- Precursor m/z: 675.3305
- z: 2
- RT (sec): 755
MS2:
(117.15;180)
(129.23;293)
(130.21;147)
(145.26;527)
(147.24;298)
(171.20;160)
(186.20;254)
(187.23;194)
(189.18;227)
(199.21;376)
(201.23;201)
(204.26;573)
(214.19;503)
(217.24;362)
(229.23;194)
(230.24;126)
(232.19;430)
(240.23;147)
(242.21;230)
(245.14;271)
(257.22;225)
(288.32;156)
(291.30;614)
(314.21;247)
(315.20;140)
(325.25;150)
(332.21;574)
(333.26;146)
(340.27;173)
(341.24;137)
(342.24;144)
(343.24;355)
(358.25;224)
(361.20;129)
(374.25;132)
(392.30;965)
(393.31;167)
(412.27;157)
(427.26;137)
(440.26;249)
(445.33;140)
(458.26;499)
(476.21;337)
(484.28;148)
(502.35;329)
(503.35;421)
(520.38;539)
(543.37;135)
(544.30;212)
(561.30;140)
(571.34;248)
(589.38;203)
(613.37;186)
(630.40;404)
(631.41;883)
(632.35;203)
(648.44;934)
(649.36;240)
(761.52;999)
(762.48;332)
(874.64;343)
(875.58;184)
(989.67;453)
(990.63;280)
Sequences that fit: {"SGSEDLTQQISGK": "99%"}
Modified residues: none; Molecular formula: C54H92N16O24; Matched intensity: 41%; Bonds covered: 7 of 12; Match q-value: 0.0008; Neutral mass: 1348.646 Da; Termini: one end was not made by the enzyme
Interpreted peaks:
a2	117.15
y1-H2O	129.23
b2	145.26
y1	147.24
y2-H2O	186.20
y2 or a3	204.26
b3-H2O	214.19
b3	232.19
y3	291.30
b4-H2O	343.24
b4	361.20
b5-H2O	458.26
b5	476.21
b6-H2O	571.34
b6	589.38
y7	761.52
y7 13C	762.48
y8	874.64
y8 13C	875.58
y9	989.67
y9 13C	990.63

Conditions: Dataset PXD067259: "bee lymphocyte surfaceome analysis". The sample was sourced from Apis mellifera. Conditions of this sample: material: hemocytes; extract: cell-surface tryptic shaving peptides. The protein sample was treated with trypsin for digestion. Acquisition: HCD on Orbitrap Exploris 240. Fragments were measured at unit resolution, so match them within 0.5 m/z.